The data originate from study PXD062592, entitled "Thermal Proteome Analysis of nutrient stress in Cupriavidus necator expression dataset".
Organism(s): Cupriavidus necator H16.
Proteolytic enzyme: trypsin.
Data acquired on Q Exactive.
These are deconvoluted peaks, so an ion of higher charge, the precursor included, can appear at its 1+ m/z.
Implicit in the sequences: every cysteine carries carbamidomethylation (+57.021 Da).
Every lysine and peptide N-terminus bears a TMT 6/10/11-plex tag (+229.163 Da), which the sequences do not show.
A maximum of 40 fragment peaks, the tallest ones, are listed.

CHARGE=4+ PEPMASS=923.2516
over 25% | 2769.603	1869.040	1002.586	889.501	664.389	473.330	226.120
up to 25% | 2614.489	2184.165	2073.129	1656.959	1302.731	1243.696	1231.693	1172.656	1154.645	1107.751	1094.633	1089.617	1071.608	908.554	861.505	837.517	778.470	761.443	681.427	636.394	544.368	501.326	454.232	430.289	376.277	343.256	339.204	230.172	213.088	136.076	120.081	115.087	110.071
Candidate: ISAYPQLSTAVEQGFPDLQIAHWAGVHAPK
Estimated confidence: high
Modified residues: only the fixed ones; Calculated monoisotopic mass: 3688.9771 Da; Precursor error: +0.0 ppm; Measured neutral mass: 3688.977 Da; Residues the ladder does not order: T9-Q13, G14-F15, P16-D17, L18-I20, G25-V26
Fragment assignments:
664.389 b4+
889.501 b6+
473.330 y2+
1002.586 b7+
1869.040 y15+
226.120 internal-PQ
230.172 tag ion
1243.696 b10-H2O+
501.326 b3+
544.368 y3+
681.427 y4+
1231.693 y9+
376.277 y1+
1302.731 y10+
1094.633 y8+
908.554 y7+
2073.129 y17+
1656.959 y13+
454.232 internal-PDLQ
136.076 Imm-Y
213.088 internal-PD
837.517 y6+
1172.656 b9-H2O+
110.071 Imm-H
1071.608 b8-H2O+
2184.165 y18-NH3+
120.081 Imm-F
343.256 b1+
636.394 a4+
339.204 internal-PQL
761.443 b5+
861.505 a6+
430.289 b2+
1089.617 b8+